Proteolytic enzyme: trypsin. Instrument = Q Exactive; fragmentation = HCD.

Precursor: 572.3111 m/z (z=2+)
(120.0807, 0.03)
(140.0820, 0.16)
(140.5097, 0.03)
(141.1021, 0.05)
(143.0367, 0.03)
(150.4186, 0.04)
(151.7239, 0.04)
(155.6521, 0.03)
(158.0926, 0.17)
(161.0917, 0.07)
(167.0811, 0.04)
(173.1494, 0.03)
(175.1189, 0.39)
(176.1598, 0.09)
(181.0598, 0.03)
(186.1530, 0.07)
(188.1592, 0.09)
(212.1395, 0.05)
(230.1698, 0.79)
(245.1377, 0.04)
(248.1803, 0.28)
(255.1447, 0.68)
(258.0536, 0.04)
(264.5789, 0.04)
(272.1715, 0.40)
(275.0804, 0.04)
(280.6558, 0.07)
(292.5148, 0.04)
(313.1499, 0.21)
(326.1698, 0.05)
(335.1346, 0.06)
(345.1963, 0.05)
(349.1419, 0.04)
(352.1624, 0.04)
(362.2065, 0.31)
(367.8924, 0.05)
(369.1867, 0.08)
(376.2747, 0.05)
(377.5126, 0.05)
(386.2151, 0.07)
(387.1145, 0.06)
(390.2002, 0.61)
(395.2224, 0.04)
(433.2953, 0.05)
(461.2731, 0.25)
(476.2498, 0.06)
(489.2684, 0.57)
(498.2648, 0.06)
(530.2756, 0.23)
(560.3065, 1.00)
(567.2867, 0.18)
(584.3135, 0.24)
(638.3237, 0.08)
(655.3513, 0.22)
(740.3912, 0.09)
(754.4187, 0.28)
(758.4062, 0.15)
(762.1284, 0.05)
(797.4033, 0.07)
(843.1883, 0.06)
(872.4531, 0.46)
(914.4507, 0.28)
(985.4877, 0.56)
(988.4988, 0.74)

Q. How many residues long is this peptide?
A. A total of 8 residues.

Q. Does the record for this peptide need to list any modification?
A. Yes. On the peptide: a TMT 6/10/11-plex tag on the N-terminus and carbamidomethylation on C1.

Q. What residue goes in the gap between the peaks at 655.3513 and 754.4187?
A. A gap of 99.0674 fits valine (V), residue mass 99.0684.

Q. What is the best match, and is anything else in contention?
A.
1) (tmt)-C(cam)VAPTNPR - near certain

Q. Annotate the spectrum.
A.
- y1, 175.1189
- y2, 272.1715
- y3, 386.2151
- y5, 584.3135
- y6, 655.3513
- y7, 754.4187
- b1, 390.2002
- b2, 489.2684
- b3, 560.3065
- b5, 758.4062
- b6, 872.4531
- y1-NH3, 158.0926
- y2-NH3, 255.1447
- y3-NH3, 369.1867
- y5-NH3, 567.2867
- y6-NH3, 638.3237
- b5-H2O, 740.3912
- a1, 362.2065
- a2, 461.2731
- int(PTN), 313.1499
- cleaved tag, 230.1698

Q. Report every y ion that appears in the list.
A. y1, y2, y3, y5, y6 and y7.

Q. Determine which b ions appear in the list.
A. b1, b2, b3, b5 and b6.

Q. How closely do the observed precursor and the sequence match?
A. The calculated m/z is 572.3107, so the error is +0.6 ppm.